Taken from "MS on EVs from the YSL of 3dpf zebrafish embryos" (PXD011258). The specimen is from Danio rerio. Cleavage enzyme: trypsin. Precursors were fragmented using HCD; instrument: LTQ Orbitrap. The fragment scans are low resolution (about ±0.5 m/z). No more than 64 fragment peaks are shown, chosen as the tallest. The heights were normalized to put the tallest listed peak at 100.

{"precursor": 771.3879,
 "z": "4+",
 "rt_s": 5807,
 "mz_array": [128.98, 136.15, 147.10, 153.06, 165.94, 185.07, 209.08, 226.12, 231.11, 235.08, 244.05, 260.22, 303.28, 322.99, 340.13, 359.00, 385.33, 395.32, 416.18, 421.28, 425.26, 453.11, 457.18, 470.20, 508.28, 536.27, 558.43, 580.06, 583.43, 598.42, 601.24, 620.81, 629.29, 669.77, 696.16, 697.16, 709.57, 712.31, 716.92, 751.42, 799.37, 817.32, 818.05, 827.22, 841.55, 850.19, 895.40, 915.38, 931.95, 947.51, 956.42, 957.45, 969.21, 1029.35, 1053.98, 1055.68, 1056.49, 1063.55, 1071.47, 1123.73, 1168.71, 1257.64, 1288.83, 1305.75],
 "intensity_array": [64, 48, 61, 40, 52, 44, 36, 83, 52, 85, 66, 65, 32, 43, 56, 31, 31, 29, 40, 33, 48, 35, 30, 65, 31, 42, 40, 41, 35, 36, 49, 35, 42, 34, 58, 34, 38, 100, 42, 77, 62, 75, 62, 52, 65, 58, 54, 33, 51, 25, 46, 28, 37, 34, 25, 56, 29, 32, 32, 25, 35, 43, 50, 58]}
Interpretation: DDPHAC(cam)YSTVFDKLKHLVDEPQNLIK
Posterior probability: 99%
Mods: carbamidomethylation on C6 | Formula: C137H212N36O43S | Calculated monoisotopic mass: 3081.5230 Da | Mass error: -0.2 ppm | Intensity explained: 27% | Backbone bonds with an ion: 12 of 25 | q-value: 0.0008 | Stretches of unproven order: P3-A5, C6-V10, D12-K15, P21-L24
Explained peaks:
136.15 imm(Y)
147.10 y1
231.11 b2
260.22 y2
536.27 b5
712.31 y6
841.55 y7
895.40 y15++
956.42 y8
957.45 y8 isotope
969.21 y16++
1029.35 b9-H2O
1055.68 y9
1056.49 y9 isotope
1168.71 y10
1305.75 y11